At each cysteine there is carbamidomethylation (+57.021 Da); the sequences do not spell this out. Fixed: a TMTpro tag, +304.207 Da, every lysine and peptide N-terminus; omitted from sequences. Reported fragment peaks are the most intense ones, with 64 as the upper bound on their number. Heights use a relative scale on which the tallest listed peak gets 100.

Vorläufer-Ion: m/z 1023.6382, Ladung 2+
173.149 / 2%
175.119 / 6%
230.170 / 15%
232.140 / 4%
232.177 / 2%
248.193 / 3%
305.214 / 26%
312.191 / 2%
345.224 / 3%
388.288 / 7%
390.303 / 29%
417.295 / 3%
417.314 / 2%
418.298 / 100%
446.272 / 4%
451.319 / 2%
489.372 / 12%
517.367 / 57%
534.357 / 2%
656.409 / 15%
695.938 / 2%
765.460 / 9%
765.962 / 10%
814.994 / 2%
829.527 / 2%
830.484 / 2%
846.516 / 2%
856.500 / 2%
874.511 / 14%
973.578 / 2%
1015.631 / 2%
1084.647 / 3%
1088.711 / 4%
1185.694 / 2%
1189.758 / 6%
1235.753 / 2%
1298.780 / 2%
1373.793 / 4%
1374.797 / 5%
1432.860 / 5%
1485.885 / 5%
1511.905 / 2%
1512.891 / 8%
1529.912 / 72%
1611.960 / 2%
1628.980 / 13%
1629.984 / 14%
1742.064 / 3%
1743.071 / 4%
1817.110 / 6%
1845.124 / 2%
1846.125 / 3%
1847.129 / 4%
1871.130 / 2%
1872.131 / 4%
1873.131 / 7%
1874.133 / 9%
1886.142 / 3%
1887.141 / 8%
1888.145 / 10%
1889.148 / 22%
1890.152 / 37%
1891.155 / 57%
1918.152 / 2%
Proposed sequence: LVPGWTKPITIGR 99%
Mods: only the fixed ones
Formula: C84[13C]14H162N20[15N]4O22
Theoretical neutral mass: 2045.2647 Da
Precursor mass error: -1.4 ppm
Matched intensity: 63%
Backbone bonds with an ion: 10 of 12
Protein: Isocitrate dehydrogenase [NADP], mitochondrial (Idh2, P54071)
Protein's organism: Mus musculus
Observed mass: 2045.262 Da
Order taken from the database: G4-W5, P8-I9
Peak annotations:
- b1, 418.298
- y11, 1529.912
- b2, 517.367
- a1, 390.303
- whole tag, 305.214
- y6, 656.409
- int. PGWTK, 874.511
- y12 M+1, 1629.984
- y12, 1628.980
- a2, 489.372
- y11 2+ M+1, 765.962
- y11 2+, 765.460
- y11-NH3, 1512.891
- y1, 175.119
- y8, 1189.758
- y10, 1432.860
- y4, 446.272
- y7, 1088.711
- y2, 232.140
- y3, 345.224
- y12 2+, 814.994
- int. TK, 534.357
- y11-H2O, 1511.905
- y12-NH3, 1611.960
- b7 2+, 695.938
- int. PIT, 312.191

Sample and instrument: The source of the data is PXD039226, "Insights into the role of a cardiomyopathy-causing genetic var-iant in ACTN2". Species sampled: Mus musculus. E15.5 ventricular samples prepared and TMTpro 16-plex labelled with the EasyPep mini MS sample prep kit; LC-MS/MS on a Q Exactive HF; Proteome Discoverer 2.2 search against UniProt at 5% FDR. Peptides were generated by digestion with trypsin. The mass spectrometer was Q Exactive HF.